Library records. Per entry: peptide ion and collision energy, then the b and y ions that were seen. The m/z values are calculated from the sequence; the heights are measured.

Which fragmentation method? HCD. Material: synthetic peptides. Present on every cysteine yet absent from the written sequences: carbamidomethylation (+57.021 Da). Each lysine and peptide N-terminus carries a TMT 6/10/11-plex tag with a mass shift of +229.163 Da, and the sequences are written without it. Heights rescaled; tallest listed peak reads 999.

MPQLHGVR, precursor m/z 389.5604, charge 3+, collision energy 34
175.119 (I=270) y1
234.638 (I=509) y4^2
274.187 (I=50) y2
291.180 (I=30) y5^2
331.209 (I=809) y3
361.211 (I=999) b1
403.735 (I=80) y7^2
418.736 (I=20) b5^2
447.247 (I=20) b6^2
458.263 (I=80) b2
468.268 (I=689) y4
581.352 (I=180) y5
586.322 (I=539) b3
699.406 (I=110) b4
709.410 (I=30) y6
806.463 (I=30) y7

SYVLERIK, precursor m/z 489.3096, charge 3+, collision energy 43
317.202 (I=380) b1
323.234 (I=310) y3^2
376.276 (I=969) y1
387.755 (I=50) y4^2
444.297 (I=50) y5^2
480.266 (I=999) b2
489.360 (I=310) y2
493.832 (I=80) y6^2
545.827 (I=20) b7^2
575.363 (I=110) y7^2
579.334 (I=869) b3
645.461 (I=10) y3
692.418 (I=280) b4
774.503 (I=10) y4
821.461 (I=140) b5
887.588 (I=40) y5
977.562 (I=10) b6
986.656 (I=20) y6

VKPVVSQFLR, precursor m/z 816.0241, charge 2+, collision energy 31
175.119 (I=739) y1
288.203 (I=70) y2
329.239 (I=430) b1
435.271 (I=40) y3
491.347 (I=120) b5^2
534.863 (I=80) b6^2
563.330 (I=50) y4
598.892 (I=400) b7^2
650.362 (I=90) y5
651.908 (I=480) y9^2
672.426 (I=629) b8^2
686.497 (I=819) b2
728.968 (I=470) b9^2
749.430 (I=100) y6
945.552 (I=999) y8
981.686 (I=190) b5
1068.718 (I=90) b6
1196.777 (I=130) b7
1302.810 (I=529) y9
1343.845 (I=200) b8
1456.929 (I=460) b9